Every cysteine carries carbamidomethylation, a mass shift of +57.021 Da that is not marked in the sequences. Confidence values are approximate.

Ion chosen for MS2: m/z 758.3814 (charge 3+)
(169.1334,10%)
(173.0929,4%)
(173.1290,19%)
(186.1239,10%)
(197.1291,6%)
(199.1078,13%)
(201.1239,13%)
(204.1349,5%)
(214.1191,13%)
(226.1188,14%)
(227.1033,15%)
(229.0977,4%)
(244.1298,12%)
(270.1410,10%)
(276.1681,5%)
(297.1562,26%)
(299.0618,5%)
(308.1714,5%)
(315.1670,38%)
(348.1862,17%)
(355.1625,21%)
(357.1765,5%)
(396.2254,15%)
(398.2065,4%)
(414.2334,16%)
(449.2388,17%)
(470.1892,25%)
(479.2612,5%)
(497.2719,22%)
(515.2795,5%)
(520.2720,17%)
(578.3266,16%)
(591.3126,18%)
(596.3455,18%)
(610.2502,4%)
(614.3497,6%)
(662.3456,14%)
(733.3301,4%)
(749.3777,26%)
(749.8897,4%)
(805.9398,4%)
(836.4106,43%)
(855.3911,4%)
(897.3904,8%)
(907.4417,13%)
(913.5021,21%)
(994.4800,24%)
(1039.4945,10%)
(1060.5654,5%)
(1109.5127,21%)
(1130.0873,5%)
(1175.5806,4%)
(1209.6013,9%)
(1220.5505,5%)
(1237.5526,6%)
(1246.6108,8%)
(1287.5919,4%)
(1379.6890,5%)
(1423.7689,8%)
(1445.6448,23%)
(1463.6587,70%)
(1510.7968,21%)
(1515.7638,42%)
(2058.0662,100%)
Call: TVNVTVPVPEQDSASSAAATGSGK
Confidence: 99%
Next best: nothing close
Intensity explained: 66% | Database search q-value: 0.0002 | Measured neutral mass: 2272.122 Da | Residues the ladder does not order: T1-V2, P7-V8, P9-E10, G21-S22, G23-K24
Annotation:
ion	m/z
internal-VP-CO	169.13
internal-AT	173.09
a2	173.13
y2-H2O	186.12
internal-VP	197.13
internal-PE-CO	199.11
b2	201.12
y2	204.13
internal-VN	214.12
internal-AAT-H2O	226.12
internal-PE	227.10
internal-AAT	244.13
b3-H2O	297.16
b3	315.17
y4	348.19
internal-PEQ	355.16
b4-H2O	396.23
b4	414.23
y5	449.24
internal-PEQD	470.19
b5-H2O	497.27
b5	515.28
y6	520.27
y7	591.31
b6-H2O	596.35
b6	614.35
y8	662.35
y9	749.38
y10	836.41
y11	907.44
y12	994.48
y13	1109.51
y14-NH3	1220.55
y14	1237.55
y16-H2O	1445.64
y16	1463.66

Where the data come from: The analysed material came from Verticillium dahliae JR2. Sample conditions: strain: JR2; material: mycelium; medium: potato dextrose medium; time: 72 h growth; extract: GFP-Trap affinity pull-down. The proteins were cleaved with trypsin. What were the spectra measured on? Q Exactive HF. Where isotope peaks gave a fragment's charge, it was converted to its singly charged m/z.